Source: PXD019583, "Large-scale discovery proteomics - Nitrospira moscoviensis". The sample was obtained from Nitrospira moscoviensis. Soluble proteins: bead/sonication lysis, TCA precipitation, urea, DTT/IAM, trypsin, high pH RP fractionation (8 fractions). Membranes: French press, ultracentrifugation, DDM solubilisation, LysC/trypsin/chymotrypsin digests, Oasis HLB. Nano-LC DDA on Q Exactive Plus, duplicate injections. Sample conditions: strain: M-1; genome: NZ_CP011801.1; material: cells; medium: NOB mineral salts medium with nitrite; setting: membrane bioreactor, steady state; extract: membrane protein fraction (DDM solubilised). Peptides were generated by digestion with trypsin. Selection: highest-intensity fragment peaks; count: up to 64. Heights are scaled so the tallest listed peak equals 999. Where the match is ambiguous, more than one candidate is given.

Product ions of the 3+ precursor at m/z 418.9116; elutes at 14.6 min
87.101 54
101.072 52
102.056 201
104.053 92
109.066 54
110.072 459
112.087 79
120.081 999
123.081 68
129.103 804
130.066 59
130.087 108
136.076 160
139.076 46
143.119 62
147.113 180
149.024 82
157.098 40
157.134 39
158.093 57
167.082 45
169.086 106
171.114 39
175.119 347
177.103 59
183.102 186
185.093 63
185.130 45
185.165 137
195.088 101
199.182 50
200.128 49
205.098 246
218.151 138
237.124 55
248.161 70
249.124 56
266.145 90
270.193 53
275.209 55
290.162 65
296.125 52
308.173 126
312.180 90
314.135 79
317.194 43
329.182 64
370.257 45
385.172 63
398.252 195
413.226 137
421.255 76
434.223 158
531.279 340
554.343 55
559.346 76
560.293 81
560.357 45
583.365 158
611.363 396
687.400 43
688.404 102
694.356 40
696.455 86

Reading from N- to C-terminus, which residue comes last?
Lysine, i.e. K.

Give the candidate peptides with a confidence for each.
{"RLQVGGLPSEAK": "99%"}

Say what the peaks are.
147.11 [y1], 218.15 [y2], 434.22 [y4], 531.28 [y5], 266.15 [y5^2+], 270.19 [b2], 398.25 [b3], 554.34 [b5], 611.36 [b6], 129.10 [y1-18], 130.09 [y1-17], 329.18 [y3-18], 370.26 [a3], 583.37 [a6], 296.13 [internal-PSE-18], 314.14 [internal-PSE], 385.17 [internal-PSEA], 101.07 [Q immonium], 102.06 [E immonium], 112.09 [R-17 immonium]
Looks chimeric with: HGLLSGEFTHR (3+, m/z 418.55): 175.12 [y1], 195.09 [b2], 308.17 [b3], 312.18 [y2], 413.23 [y3], 421.26 [b4], 560.29 [y4], 694.36 [b7]